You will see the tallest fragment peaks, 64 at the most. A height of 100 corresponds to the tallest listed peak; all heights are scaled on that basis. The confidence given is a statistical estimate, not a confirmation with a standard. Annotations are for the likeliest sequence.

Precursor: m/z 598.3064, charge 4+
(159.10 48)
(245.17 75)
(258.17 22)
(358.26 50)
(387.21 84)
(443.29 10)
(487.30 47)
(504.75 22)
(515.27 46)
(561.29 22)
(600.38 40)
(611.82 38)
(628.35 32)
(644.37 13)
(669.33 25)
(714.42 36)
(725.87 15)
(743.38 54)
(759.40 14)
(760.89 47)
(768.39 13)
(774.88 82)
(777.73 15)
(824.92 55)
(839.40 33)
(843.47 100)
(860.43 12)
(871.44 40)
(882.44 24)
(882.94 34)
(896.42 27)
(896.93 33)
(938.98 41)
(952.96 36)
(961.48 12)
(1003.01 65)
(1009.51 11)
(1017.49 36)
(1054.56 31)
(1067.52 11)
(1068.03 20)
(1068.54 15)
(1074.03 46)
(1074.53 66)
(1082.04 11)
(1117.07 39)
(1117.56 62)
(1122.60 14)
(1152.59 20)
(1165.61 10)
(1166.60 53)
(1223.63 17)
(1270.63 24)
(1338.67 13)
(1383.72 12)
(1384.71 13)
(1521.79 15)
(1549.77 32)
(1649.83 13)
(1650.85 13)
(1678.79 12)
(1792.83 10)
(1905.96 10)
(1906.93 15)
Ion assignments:
  644.37 y5
  759.40 y6
  159.10 z1
  258.17 z2
  387.21 z3
  515.27 z4
  628.35 z5
  743.38 z6
  871.44 z7
  504.75 z8++
  561.29 z9++
  611.82 z10++
  669.33 z11++
  774.88 z13++
  839.40 z14++
  896.42 z15++
  952.96 z16++
  1017.49 z17++
  1074.03 z18++
  768.39 z19+++
  245.17 c2
  358.26 c3
  487.30 c4
  600.38 c5
  714.42 c6
  843.47 c7
  1054.56 c9
  1270.63 c11
  1383.72 c12
  760.89 c13++
  824.92 c14++
  882.44 c15++
  938.98 c16++
  1003.01 c17++
  1067.52 c18++
  1117.07 c19++
  1009.51 z8+H
  1122.60 z9+H
  1223.63 z10+H
  1338.67 z11+H
  1549.77 z13+H
  882.94 c15++ isotope
  896.93 z15++ isotope
  1068.03 c18++ isotope
  1074.53 z18++ isotope
  1117.56 c19++ isotope
  1384.71 c12 isotope
Candidate: ARLELNENPDTLHQDIQEVR
How sure: 99%
Calculated monoisotopic mass: 2389.1986 Da | Backbone bonds with an ion: 18 of 19 | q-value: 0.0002 | Residues the ladder does not order: N8-P9

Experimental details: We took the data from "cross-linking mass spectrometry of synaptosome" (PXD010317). Organism: Mus musculus. Synaptosomes/microsomes isolated by sucrose-gradient centrifugation, cross-linked with 1 mM DSSO, reduced, alkylated, Lys-C/trypsin digested, SCX fractionated; C18 reversed-phase LC on Orbitrap with CID-MS2-MS3-ETD-MS2 acquisition. Experimental condition: run type: fraction series; strain: C57BL/6; material: hippocampus; extract: synaptosome fraction; treatment: DSSO cross-linking; fraction: SCX fraction 18. The proteins were cleaved with trypsin. Tandem mass spectra were obtained on LTQ Orbitrap Elite by means of ETD fragmentation.